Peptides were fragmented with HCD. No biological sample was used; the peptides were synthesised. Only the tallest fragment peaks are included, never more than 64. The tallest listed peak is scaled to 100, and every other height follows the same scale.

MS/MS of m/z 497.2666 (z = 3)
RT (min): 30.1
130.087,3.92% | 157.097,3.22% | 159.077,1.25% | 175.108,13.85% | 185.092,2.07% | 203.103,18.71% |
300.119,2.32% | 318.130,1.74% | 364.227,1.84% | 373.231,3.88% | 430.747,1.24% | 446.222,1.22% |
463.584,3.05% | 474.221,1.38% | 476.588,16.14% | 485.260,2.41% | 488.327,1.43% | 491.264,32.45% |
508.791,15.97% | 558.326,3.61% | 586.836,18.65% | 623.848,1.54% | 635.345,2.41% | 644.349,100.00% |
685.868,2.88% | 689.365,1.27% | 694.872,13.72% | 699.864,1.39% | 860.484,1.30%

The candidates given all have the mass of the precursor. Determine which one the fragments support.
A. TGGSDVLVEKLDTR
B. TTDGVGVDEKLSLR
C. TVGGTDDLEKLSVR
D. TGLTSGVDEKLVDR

Answer: B

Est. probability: 0.99
Fragment assignments: 157.097 is int(GV); 175.108 is a2; 185.092 is b2-H2O; 203.103 is b2; 300.119 is b3-H2O; 318.130 is b3; 364.227 is y6-H2O++; 373.231 is y6++; 430.747 is y7++; 446.222 is a5; 463.584 is y13+++; 474.221 is b5; 491.264 is prec-H2O+++; 508.791 is y9++; 558.326 is y10++; 586.836 is y11++; 635.345 is y12-H2O++; 644.349 is y12++; 685.868 is y13-H2O++; 694.872 is y13++; 860.484 is y7